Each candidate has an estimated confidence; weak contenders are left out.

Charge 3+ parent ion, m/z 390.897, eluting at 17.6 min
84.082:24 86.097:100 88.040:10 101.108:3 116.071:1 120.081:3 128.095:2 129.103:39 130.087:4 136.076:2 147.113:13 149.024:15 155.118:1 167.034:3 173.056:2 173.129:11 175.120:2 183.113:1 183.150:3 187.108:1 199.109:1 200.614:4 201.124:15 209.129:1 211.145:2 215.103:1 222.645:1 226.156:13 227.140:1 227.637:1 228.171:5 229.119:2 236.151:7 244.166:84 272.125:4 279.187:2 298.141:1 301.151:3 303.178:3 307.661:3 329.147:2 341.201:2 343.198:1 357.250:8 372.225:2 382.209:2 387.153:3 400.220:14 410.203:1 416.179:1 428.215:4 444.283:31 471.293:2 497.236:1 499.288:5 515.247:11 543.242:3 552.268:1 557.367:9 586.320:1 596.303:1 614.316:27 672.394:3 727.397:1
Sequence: VKGDVDISLPK 99%
Modified residues: none
Calculated mass: 1169.6656 Da
Cleavages seen: 8 of 10
Taxon: Homo sapiens
Marked peaks: 84.082 [Imm-K-NH3] | 86.097 [Imm-L/I] | 88.040 [Imm-D] | 101.108 [Imm-K] | 129.103 [y1-H2O] | 130.087 [y1-NH3] | 147.113 [y1] | 173.056 [internal GD] | 173.129 [internal IS-CO] | 183.113 [internal IS-H2O] | 187.108 [internal DV-CO] | 200.614 [b4++] | 201.124 [internal IS] | 211.145 [b2-NH3] | 215.103 [internal DV] | 222.645 [y4++] | 226.156 [y2-H2O] | 227.140 [y2-NH3] | 228.171 [b2] | 229.119 [internal DI] | 244.166 [y2] | 272.125 [internal GDV] | 279.187 [y5++] | 301.151 [internal KGD] | 307.661 [b6++] | 357.250 [y3] | 372.225 [a4] | 382.209 [b4-H2O] | 387.153 [internal GDVD] | 400.220 [b4] | 444.283 [y4] | 471.293 [a5] | 499.288 [b5] | 557.367 [y5] | 586.320 [a6] | 596.303 [b6-H2O] | 614.316 [b6] | 672.394 [y6] | 727.397 [b7]

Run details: The sample analysed here came from Homo sapiens. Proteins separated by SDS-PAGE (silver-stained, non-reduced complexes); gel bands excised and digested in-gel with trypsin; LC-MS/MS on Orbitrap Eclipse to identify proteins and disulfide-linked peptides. Recorded for this sample: material: skin; fraction: upper gel band. enzyme=trypsin. Spectra from Orbitrap Eclipse, fragmentation method HCD.